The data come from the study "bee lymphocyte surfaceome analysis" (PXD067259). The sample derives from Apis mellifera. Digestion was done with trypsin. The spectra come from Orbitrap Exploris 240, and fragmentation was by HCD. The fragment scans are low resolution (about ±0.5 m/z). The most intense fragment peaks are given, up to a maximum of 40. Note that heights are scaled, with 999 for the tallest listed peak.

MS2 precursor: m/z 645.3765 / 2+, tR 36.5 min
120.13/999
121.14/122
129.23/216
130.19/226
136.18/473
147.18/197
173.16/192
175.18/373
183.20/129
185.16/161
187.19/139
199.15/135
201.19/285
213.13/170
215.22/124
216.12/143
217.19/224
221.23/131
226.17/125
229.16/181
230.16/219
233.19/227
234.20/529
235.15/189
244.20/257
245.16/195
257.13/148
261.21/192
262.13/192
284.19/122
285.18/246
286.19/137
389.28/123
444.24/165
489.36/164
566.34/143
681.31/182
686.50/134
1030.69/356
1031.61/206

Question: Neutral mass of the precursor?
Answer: It is 1288.738 Da, since (m/z − 1.00728) × 2 gives that value.

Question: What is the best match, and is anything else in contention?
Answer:
  LFQAELVTQIK | 95%

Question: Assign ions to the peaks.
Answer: 147.18: y_1; 489.36: y_4; 261.21: b_2; 389.28: b_3; 1030.69: b_9; 129.23: y_1-H2O; 130.19: y_1-NH3; 233.19: a_2; 120.13: immonium F; 1031.61: b_9 13C